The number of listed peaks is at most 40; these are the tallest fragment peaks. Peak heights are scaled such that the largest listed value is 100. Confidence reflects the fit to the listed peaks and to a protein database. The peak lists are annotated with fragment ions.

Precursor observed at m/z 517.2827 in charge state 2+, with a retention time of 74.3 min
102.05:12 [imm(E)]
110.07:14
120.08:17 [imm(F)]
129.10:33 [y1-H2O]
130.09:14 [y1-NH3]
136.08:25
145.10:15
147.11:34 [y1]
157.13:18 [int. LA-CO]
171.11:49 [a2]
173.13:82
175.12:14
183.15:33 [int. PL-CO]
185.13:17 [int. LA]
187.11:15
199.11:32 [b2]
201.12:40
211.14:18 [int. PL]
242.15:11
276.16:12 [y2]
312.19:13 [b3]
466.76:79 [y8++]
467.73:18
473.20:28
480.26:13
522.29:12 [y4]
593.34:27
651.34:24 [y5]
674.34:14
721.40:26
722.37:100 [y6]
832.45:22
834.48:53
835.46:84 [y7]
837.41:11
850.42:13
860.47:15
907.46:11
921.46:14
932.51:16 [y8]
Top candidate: TPLAEFVEK - near certain, 99%
PTMs: none | Formula: C48H76N10O15 | Theoretical neutral mass: 1032.5492 Da | Share of listed intensity explained: 56% | Bond coverage: 7 of 8 | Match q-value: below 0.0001
Looks chimeric with: TVLQLYAAR/2 at m/z 517.80, with y1 175.12, b2 201.12, y4 480.26, y5 593.34, y6 721.40, y7 834.48

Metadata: Proteins were subjected to digestion with trypsin. The peptide ions were fragmented by HCD; the mass spectrometer was Orbitrap Exploris 480.